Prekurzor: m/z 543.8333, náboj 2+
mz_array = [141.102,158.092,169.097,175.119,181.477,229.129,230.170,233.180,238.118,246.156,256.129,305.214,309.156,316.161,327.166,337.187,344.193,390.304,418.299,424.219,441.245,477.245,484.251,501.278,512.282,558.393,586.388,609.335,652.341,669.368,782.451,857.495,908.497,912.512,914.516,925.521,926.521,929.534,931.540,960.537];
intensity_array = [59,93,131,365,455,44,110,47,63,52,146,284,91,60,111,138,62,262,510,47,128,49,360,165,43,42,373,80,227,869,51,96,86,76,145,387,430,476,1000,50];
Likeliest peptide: [+304.2071]-LPAPASAR
Confidence in the match: probable
Modifications: a TMTpro tag on the N-terminus | Precursor error: +0.2 ppm | Matched intensity: 53% | Backbone bonds with an ion: 4 of 7 | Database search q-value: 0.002 | Protein match: Receptor-type tyrosine-protein phosphatase N2 (Ptprn2, P80560) | Residues: 21-28 | Measured neutral mass: 1085.652 Da | Stretches of unproven order: P2-A3, P4-S6
Fragment ions: 141.102: PA-28 internal, 158.092: y1-17, 169.097: PA internal, 175.119: y1, 229.129: y2-17, 238.118: PAS-18 internal, 246.156: y2, 256.129: PAS internal, 305.214: whole tag, 316.161: y3-17, 327.166: APAS internal, 337.187: PAPA internal, 390.304: a1, 418.299: b1, 424.219: PAPAS internal, 484.251: y5-17, 501.278: y5, 558.393: a3, 586.388: b3, 652.341: y7-17, 669.368: y7

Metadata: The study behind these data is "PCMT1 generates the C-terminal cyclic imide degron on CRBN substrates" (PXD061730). Species in the dataset: Homo sapiens and Mus musculus. Sample details: run type: fraction series; material: hippocampus; tmt channels: wild type and Crbn knockout mice (4 each); fraction: 14. Protease for the digest: trypsin. Measured on Orbitrap Eclipse (HCD).